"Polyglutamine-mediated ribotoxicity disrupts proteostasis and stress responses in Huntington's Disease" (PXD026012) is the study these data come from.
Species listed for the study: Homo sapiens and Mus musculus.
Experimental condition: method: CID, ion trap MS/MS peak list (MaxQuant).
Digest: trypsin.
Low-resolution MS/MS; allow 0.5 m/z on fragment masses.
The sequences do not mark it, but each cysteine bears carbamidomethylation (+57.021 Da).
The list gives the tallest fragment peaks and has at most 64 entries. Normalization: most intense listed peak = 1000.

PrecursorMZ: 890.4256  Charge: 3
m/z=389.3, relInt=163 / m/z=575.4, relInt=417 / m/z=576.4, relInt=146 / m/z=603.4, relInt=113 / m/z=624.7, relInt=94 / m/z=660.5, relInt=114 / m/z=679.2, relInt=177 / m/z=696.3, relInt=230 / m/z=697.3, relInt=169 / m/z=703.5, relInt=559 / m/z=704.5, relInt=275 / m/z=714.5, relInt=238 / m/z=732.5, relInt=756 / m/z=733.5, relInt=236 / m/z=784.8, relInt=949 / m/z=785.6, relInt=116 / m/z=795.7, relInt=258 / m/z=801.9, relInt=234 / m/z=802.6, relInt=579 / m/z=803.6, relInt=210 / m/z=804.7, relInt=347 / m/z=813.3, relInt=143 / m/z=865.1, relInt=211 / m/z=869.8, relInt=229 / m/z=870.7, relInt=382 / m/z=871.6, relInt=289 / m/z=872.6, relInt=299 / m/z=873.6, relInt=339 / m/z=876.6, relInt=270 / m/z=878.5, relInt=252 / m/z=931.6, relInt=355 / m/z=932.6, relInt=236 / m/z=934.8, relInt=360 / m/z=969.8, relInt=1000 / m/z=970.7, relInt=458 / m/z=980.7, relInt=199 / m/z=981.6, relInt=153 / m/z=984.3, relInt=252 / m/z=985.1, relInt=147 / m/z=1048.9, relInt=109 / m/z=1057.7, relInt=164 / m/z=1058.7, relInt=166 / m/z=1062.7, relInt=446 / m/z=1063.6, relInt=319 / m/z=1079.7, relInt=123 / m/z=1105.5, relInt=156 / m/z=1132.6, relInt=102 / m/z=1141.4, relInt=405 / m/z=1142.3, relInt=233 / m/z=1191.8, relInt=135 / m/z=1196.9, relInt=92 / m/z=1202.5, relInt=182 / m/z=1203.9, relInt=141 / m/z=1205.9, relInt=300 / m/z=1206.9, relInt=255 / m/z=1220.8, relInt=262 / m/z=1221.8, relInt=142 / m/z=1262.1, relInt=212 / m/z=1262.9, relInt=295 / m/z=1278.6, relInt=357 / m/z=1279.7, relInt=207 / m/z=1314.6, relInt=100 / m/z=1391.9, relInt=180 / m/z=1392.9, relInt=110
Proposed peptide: ITSGPFEPDLYK(+43.01)SEMEVQDAELK
Match probability: 90%
Modifications: carbamylation on K12 | Elemental formula: C117H181N27O42S | Error: -1.1 ppm | Explained intensity: 57% | Backbone bonds with an ion: 13 of 22 | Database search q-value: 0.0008 | Neutral mass: 2668.255 Da
Peak assignments:
mz,ion
389.3,y3
575.4,y5
703.5,y6
802.6,y7
931.6,y8
1062.7,y9
969.8,y16^2
603.4,b6
732.5,b7
1057.7,b10
1220.8,b11
1391.9,b12
696.3,b12^2
804.7,b14^2
934.8,b16^2
984.3,b17^2
1141.4,b20^2
1205.9,b21^2
1262.1,b22^2
714.5,b7-H2O
795.7,b14-H2O^2
1196.9,b21-H2O^2
1278.6,y11 or y22^2
576.4,y5 isotope
704.5,y6 isotope
733.5,b7 isotope
803.6,y7 isotope
932.6,y8 isotope
1063.6,y9 isotope
1221.8,b11 isotope
1392.9,b12 isotope